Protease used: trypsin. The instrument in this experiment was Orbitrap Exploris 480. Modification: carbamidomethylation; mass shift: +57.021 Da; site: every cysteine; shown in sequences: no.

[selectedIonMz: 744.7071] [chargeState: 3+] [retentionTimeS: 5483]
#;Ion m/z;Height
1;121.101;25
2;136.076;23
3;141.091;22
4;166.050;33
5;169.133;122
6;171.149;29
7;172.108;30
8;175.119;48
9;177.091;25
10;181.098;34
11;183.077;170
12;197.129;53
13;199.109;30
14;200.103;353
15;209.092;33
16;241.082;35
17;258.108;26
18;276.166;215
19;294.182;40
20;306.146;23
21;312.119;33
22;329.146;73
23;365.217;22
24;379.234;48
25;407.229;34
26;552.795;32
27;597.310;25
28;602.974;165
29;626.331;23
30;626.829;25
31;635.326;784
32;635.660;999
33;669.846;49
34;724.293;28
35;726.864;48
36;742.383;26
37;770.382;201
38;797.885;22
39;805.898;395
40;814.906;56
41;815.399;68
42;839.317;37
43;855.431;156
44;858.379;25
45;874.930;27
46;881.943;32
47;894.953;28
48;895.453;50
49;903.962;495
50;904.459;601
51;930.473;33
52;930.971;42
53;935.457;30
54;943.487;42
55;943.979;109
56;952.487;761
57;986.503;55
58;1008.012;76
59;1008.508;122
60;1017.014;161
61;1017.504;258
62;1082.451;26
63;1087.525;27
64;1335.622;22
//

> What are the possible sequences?
- AQEPPVASNSFTPFPRTETR - 99%

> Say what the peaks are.
169.133	internal PV-CO
172.108	a2
175.119	y1
181.098	internal TP-H2O
183.077	b2-NH3
197.129	internal PV
199.109	internal TP
200.103	b2
258.108	internal QE
276.166	y2
294.182	internal PPV
312.119	b3-NH3
329.146	b3
365.217	internal PPVA
552.795	y9^2
626.331	y10^2
626.829	y10^2 M+1
635.326	y17^3
635.660	y17^3 M+1
669.846	y11^2
726.864	y12^2
742.383	y6-NH3
770.382	y13^2
805.898	y14^2
855.431	y15^2
894.953	y16-H2O^2
895.453	y16-NH3^2
903.962	y16^2
904.459	y16^2 M+1
943.487	y17-H2O^2
943.979	y17-NH3^2
952.487	y17^2
986.503	y8-NH3
1008.012	y18-H2O^2
1008.508	y18-H2O^2 M+1
1017.014	y18^2